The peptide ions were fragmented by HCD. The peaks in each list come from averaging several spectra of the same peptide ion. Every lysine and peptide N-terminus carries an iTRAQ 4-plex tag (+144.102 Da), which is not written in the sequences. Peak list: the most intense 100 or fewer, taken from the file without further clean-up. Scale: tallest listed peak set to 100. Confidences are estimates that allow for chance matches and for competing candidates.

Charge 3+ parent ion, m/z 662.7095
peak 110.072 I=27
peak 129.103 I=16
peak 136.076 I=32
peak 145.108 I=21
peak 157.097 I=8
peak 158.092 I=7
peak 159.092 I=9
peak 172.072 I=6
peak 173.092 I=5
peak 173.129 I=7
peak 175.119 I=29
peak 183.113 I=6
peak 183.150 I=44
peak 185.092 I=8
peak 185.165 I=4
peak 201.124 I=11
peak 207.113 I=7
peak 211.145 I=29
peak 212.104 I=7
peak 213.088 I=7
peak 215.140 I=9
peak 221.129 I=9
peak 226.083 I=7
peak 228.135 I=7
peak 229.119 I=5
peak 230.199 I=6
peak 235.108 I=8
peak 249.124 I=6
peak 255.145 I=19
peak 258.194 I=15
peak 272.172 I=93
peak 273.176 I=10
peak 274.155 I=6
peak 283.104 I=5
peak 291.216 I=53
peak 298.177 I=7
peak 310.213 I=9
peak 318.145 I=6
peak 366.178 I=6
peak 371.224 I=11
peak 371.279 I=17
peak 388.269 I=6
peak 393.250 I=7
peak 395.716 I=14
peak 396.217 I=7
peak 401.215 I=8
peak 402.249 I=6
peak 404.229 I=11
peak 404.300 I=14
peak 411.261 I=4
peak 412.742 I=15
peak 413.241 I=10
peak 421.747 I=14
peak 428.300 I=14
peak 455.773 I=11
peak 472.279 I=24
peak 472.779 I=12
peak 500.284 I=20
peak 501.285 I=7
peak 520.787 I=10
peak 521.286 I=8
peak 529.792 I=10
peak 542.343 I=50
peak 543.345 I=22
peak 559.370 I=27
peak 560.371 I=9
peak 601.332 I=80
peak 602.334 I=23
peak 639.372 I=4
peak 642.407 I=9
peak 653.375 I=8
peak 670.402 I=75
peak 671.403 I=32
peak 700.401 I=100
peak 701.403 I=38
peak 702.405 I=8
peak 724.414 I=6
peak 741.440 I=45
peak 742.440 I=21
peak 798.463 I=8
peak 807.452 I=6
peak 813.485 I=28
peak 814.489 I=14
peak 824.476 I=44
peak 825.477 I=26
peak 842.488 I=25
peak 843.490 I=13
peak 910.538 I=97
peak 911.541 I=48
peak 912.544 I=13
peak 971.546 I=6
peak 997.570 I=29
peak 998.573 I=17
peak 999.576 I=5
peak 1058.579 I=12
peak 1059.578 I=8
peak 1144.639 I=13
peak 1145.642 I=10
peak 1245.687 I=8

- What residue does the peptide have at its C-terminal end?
  R = arginine.

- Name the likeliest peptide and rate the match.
  1. LLGNQATFSPIVTVEPR	0.99

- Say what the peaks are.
  145.108 [whole tag]; 157.097 [int(SP-CO)]; 158.092 [y1-NH3]; 172.072 [int(GN)]; 173.092 [int(AT)]; 173.129 [int(VT-CO)]; 175.119 [y1]; 183.113 [int(VT-H2O)]; 183.150 [int(PI-CO)]; 185.092 [int(SP)]; 201.124 [int(VT)]; 207.113 [int(FS-CO)]; 211.145 [int(PI)]; 221.129 [int(TF-CO)]; 229.119 [int(VE)]; 230.199 [a1]; 235.108 [int(FS)]; 249.124 [int(TF)]; 255.145 [y2-NH3]; 258.194 [b1]; 272.172 [y2]; 273.176 [y2 13C]; 298.177 [int(SPI)]; 310.213 [int(PIV)]; 371.279 [b2]; 401.215 [y3]; 411.261 [int(PIVT)]; 428.300 [b3]; 455.773 [y8++]; 500.284 [y4]; 501.285 [y4 13C]; 542.343 [b4]; 543.345 [b4 13C]; 601.332 [y5]; 602.334 [y5 13C]; 639.372 [int(PIVTVE)]; 642.407 [a5]; 653.375 [b5-NH3]; 670.402 [b5]; 671.403 [b5 13C]; 700.401 [y6]; 701.403 [y6 13C]; 702.405 [y6 13C2]; 724.414 [b6-NH3]; 741.440 [b6]; 742.440 [b6 13C]; 813.485 [y7]; 814.489 [a7]; 824.476 [b7-H2O]; 825.477 [b7-H2O 13C]; 842.488 [b7]; 843.490 [b7 13C]; 910.538 [y8]; 911.541 [y8 13C]; 912.544 [y8 13C2]; 971.546 [b8-H2O]; 997.570 [y9]; 998.573 [y9 13C]; 999.576 [y9 13C2]; 1058.579 [b9-H2O]; 1059.578 [b9-H2O 13C]; 1144.639 [y10]; 1145.642 [y10 13C]; 1245.687 [y11]

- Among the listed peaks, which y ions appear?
  y1, y2, y3, y4, y5, y6, y7, y8, y9, y10 and y11.

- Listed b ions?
  b1, b2, b3, b4, b5, b6 and b7.